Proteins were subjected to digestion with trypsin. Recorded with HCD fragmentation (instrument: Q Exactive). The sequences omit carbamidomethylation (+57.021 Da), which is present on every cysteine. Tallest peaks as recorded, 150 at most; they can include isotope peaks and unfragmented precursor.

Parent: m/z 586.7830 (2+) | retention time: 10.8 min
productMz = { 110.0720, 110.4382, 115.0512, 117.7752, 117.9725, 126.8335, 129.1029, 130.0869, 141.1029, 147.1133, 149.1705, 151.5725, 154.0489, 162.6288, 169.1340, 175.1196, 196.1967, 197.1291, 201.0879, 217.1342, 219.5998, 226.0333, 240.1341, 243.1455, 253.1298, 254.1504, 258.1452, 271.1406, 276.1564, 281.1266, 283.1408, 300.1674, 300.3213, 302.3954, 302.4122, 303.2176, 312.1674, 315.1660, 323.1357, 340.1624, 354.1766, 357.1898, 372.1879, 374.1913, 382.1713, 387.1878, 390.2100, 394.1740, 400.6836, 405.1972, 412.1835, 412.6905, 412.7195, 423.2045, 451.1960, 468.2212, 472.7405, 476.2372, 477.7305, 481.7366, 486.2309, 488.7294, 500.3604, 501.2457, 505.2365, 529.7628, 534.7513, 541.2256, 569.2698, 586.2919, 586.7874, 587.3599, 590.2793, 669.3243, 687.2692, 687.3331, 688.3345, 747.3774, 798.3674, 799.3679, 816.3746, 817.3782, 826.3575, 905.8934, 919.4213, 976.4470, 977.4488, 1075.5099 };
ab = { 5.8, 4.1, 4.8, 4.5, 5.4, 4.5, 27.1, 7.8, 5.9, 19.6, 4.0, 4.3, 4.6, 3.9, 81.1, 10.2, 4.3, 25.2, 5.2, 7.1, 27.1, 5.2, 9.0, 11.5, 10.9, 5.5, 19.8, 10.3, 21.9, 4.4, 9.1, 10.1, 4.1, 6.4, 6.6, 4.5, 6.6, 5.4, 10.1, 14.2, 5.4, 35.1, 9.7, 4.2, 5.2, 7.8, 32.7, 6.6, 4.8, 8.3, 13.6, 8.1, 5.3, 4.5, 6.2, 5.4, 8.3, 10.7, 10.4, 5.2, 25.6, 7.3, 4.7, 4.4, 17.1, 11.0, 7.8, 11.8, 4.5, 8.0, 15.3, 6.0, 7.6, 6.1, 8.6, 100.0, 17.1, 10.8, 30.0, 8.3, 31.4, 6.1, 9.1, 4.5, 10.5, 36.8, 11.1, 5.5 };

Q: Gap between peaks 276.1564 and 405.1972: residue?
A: The separation is 129.0408, consistent with glutamate (E) at residue mass 129.0426.

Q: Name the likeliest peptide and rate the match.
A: {"NK(gg)EPNAEEK": "99%"}

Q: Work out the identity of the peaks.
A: 129.1029 (y1-H2O), 130.0869 (y1-NH3), 147.1133 (y1), 258.1452 (y2-H2O), 276.1564 (y2), 283.1408 (b4-H2O++), 340.1624 (b2-NH3), 357.1898 (b2), 387.1878 (y3-H2O), 405.1972 (y3), 412.1835 (int. EPNA), 468.2212 (b3-H2O), 476.2372 (y4), 486.2309 (b3), 529.7628 (y8++), 541.2256 (int. PNAEE), 590.2793 (y5), 669.3243 (y6-H2O), 687.3331 (y6), 688.3345 (y6 13C), 798.3674 (y7-H2O), 799.3679 (y7-H2O 13C), 816.3746 (y7), 817.3782 (y7 13C)

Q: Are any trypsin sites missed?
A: Zero missed sites.